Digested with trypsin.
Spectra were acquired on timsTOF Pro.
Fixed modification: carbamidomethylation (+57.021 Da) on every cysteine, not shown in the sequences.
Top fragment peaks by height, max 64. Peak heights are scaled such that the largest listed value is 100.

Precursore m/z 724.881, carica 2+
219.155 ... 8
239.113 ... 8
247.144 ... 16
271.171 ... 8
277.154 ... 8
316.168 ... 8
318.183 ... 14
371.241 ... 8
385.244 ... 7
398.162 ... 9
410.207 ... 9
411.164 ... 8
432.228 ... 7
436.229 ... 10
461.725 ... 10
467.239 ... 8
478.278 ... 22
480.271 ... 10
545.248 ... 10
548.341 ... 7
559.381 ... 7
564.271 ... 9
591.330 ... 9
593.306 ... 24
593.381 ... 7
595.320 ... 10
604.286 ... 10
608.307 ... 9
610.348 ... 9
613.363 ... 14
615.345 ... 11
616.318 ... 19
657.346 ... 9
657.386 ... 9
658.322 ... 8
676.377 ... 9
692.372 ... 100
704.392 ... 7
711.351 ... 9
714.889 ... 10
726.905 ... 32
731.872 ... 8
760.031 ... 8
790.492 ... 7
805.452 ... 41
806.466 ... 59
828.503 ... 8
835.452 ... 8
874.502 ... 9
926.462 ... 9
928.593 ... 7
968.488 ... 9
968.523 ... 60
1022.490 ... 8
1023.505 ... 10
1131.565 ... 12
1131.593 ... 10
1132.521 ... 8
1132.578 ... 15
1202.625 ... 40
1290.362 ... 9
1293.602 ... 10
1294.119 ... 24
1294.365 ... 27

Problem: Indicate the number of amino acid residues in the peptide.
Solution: Length: 12 residues.

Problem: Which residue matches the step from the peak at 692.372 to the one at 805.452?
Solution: Spacing 113.080 -> leucine or isoleucine (L/I), residue mass 113.084.

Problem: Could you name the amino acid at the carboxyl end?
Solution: Arginine (R).

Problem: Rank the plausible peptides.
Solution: FVAYYIVDGFVR
Probability: 0.99

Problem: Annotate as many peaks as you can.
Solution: 247.144 b2, 318.183 b3, 478.278 y4, 593.306 y5, 692.372 y6, 805.452 y7, 968.523 y8, 1131.593 y9, 1202.625 y10

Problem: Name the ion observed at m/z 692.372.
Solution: m/z 692.372 is assigned as y6, that is, the last 6 residues (VDGFVR), charge 1+.

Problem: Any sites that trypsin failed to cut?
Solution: Missed sites: 0.